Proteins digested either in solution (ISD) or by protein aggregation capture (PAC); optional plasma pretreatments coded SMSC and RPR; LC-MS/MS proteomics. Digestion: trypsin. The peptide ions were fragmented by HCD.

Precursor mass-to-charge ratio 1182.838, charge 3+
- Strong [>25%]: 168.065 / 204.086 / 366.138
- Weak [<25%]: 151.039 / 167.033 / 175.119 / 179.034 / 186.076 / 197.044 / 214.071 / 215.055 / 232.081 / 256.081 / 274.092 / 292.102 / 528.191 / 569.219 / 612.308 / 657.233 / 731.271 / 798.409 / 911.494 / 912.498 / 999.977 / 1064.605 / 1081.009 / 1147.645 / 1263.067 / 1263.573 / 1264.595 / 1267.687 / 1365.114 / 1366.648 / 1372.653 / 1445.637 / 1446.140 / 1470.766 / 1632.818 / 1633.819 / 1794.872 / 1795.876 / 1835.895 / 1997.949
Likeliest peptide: unassigned
Measured neutral mass: 3545.492 Da